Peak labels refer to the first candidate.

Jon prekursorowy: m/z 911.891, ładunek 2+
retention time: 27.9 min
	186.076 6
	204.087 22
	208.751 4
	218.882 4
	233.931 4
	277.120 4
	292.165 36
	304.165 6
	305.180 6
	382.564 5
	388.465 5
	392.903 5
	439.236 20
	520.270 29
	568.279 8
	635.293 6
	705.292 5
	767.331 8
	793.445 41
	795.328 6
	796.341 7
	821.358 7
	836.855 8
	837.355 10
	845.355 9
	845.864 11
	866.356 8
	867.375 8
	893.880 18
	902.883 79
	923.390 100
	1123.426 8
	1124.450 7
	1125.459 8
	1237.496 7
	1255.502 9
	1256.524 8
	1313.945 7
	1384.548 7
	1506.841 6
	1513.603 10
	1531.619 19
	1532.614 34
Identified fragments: y_3 +GTK = 305.180, y_6 +GGT = 520.270, y_7 +D = 635.293, y_8 +C(cam) = 795.328, y_9 +A = 866.356, y_10 +G = 923.390, y_12 +NW(diox) = 1255.502, y_13 +E = 1384.548, y_14 +F = 1531.619, b_2 +YK = 292.165, b_3 +F = 439.236, b_4 +E = 568.279, y_11-H2O = 1123.426, y_11-NH3 = 1124.450, y_12-H2O = 1237.496, y_14-H2O = 1513.603, y_15-H2O++ = 821.358, p-H2O++ = 902.883, FE internal = 277.120, y_11-NH3 isotope = 1125.459, y_14 isotope = 1532.614
Peptide: YKFENW(diox)GAC(cam)DGGTGTK
P(correct): 0.90
Alternative assignments: -
Modified residues: dioxidation on W6 and carbamidomethylation on C9 | Chemical formula: C78H111N21O28S | Calculated monoisotopic mass: 1821.7628 Da | Cleavages seen: 9 of 15 | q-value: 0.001 | Protein: Midkine (MDK, P21741) | Organism: Homo sapiens | Stretches of unproven order: Y1-K2, N5-W6, G11-T13, G14-K16

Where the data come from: Biological source: Homo sapiens. Conditions of this sample: health: colorectal cancer. The protease used was trypsin. Acquisition details: instrument Q Exactive, fragmentation HCD.